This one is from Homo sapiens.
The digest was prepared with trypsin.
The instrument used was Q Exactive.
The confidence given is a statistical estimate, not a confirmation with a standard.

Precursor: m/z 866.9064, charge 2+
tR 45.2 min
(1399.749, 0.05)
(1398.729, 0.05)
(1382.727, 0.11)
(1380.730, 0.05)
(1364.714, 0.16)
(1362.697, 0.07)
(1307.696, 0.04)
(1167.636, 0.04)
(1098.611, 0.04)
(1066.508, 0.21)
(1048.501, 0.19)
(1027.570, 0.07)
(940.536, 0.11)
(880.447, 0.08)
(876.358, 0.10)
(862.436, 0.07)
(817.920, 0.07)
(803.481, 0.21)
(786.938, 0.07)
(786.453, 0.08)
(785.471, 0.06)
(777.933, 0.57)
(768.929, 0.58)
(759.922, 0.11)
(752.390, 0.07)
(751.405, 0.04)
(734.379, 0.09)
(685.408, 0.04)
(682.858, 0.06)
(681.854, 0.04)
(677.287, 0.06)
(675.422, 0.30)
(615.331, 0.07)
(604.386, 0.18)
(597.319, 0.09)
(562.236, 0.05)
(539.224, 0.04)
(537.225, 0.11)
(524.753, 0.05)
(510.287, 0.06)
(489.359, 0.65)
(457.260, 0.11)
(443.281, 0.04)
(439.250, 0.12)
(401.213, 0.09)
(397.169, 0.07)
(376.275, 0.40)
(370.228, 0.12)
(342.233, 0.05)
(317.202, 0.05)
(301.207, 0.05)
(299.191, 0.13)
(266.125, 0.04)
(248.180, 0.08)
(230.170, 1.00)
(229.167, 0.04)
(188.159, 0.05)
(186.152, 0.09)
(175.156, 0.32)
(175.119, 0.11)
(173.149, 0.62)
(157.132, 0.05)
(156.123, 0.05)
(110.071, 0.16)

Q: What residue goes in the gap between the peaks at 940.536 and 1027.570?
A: gap=87.034; residue=serine (S); residue mass=87.032

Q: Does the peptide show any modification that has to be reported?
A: Yes, this peptide has a TMT 6/10/11-plex tag on the N-terminus, phosphorylation on S1, phosphorylation on S3 and a TMT 6/10/11-plex tag on K11.

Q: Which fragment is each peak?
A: 230.170 [intact tag]; 489.359 [y2]; 376.275 [y1]; 675.422 [y4]; 803.481 [y5]; 604.386 [y3]; 110.071 [Imm-H]; 370.228 [b2-H3PO4]; 940.536 [y6]; 537.225 [b3-H3PO4]; 786.453 [y5-NH3]; 397.169 [b1]; 1027.570 [y7]; 817.920 [prec-H3PO4²⁺]; 785.471 [y5-H2O]; 1098.611 [y8]; 1167.636 [y9-H3PO4]

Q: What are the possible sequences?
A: [TMT6plex]-S[Phospho]AS[Phospho]ASHQADIK[TMT6plex]
Match confidence: very high
Next best: none found

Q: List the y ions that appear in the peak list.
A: y1, y2, y3, y4, y5, y6, y7 and y8.

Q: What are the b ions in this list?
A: b1.

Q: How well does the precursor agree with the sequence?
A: Calculated m/z: 866.9073; error: -1.0 ppm.